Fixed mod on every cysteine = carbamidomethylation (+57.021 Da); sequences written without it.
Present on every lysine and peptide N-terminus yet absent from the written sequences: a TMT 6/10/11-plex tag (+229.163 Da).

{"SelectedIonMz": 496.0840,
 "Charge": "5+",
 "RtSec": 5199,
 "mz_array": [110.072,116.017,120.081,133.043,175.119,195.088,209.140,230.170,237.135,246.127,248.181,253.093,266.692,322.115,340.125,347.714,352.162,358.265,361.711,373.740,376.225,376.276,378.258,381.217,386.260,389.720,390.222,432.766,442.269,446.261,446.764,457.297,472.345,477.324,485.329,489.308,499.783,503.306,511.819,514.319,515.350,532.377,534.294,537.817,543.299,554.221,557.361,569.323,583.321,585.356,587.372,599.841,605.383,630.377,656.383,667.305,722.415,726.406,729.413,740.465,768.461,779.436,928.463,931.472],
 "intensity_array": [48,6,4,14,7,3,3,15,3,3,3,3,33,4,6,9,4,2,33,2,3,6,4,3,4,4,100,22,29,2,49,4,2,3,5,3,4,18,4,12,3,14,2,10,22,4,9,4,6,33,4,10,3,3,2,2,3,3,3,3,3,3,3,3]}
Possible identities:
#1 GVAGAHGLLCLLSDHVDKR	confident, 99%
Theoretical neutral mass: 2475.3786 Da; Mass error: +2.0 ppm; Taxon: Homo sapiens; Neutral mass: 2475.384 Da
Peaks accounted for:
175.119,y1 +R
532.377,y2 +K
266.692,y2++
373.740,y4++ +VD
442.269,y5++ +H
499.783,y6++ +D
543.299,y7++ +S
599.841,y8++ +L
656.383,y9++ +L
386.260,b2 +GV
457.297,b3 +A
514.319,b4 +G
585.356,b5 +A
722.415,b6 +H
361.711,b6++
779.436,b7 +G
390.222,b7++
446.764,b8++ +L
503.306,b9++ +L
583.321,b10++ +C
515.350,y2-NH3
630.377,y3-NH3
534.294,y7-H2O++
381.217,b7-H2O++
358.265,a2
557.361,a5
195.088,int(HG)
209.140,int(HV-CO)
237.135,int(HV)
253.093,int(DH)
322.115,int(SDH-H2O)
340.125,int(SDH)
352.162,int(DHV)
110.072,immonium H
133.043,immonium C(cam)
230.170,whole tag

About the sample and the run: The sample was sourced from Homo sapiens. Experimental condition: run type: fraction series; material: cells; fraction: 8. The digest was prepared with trypsin. MS2 spectra: HCD, acquired on Q Exactive HF.